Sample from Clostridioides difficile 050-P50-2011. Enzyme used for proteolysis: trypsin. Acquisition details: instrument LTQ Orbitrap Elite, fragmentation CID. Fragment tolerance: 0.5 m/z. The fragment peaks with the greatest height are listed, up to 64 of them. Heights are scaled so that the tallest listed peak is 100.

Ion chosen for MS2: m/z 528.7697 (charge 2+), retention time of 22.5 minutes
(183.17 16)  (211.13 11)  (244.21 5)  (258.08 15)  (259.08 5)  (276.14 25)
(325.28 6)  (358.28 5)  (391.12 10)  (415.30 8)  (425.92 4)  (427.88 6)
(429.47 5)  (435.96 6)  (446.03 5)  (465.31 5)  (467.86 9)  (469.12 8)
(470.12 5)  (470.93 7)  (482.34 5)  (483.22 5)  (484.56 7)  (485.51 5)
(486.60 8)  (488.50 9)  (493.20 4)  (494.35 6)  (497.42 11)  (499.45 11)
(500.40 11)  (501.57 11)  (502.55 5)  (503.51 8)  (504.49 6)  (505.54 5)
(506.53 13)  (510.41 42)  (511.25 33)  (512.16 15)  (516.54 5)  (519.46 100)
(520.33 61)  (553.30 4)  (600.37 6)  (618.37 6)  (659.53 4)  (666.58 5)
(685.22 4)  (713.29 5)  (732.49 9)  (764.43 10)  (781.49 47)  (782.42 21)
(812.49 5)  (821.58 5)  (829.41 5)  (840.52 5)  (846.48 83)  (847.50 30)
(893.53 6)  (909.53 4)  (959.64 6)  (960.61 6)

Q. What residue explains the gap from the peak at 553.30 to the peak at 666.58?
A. Observed 113.28, residue mass 113.08, matched to leucine or isoleucine (L/I).

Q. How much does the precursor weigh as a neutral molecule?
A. Taking the proton mass 1.00728 off the m/z and then multiplying by 2 gives 1055.525 Da.

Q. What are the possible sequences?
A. PINNNLDEK, probability 0.90

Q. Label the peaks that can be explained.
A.
ion	m/z
y2+	276.14
y3+	391.12
y5+	618.37
y6+	732.49
y7+	846.48
y8+	959.64
b2+	211.13
b3+	325.28
b5+	553.30
b6+	666.58
b7+	781.49
y2-H2O+	258.08
y5-H2O+	600.37
y7-NH3+	829.41
b7-NH3+	764.43
b8-NH3+	893.53
a2+	183.17
precursor-H2O++	519.46
b7+ M+1	782.42
y7+ M+1	847.50

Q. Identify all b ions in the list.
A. b2, b3, b5, b6 and b7.